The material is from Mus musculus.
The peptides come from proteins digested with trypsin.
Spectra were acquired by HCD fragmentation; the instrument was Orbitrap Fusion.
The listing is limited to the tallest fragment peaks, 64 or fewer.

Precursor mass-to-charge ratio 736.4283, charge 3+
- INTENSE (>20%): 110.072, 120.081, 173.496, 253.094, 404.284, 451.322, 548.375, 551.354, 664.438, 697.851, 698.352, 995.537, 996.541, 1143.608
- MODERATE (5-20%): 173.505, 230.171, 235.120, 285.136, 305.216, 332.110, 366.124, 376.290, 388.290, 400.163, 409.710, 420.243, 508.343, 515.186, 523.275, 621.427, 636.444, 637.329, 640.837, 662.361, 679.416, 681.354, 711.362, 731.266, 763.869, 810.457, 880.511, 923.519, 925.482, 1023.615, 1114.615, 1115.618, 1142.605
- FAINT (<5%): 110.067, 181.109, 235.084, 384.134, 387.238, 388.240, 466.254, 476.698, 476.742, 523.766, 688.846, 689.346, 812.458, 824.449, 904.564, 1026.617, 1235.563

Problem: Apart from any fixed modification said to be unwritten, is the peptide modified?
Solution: Yes, the peptide is modified: a TMTpro tag on the N-terminus and a TMTpro tag on K14.

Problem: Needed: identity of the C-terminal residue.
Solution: Lysine, written K.

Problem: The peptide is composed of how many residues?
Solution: Number of residues: 14.

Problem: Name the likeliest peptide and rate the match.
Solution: [TMTpro]-DFNHINVELSLLGK[TMTpro] 0.99

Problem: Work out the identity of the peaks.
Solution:
110.072,immonium H
451.322,y1
120.081,immonium F
305.216,whole tag
409.710,b4++
681.354,b3
523.275,b6++
508.343,y2
621.427,y3
637.329,b8++
420.243,b1
466.254,b5++
Likely also present: [TMTpro]-VFITDDFHDMMPK[TMTpro] (3+, m/z 735.38): y2 548.375, b2 551.354, b3 664.438, y3 679.416, y4 810.457, b5 880.511, y5 925.482, b6 995.537, b7 1142.605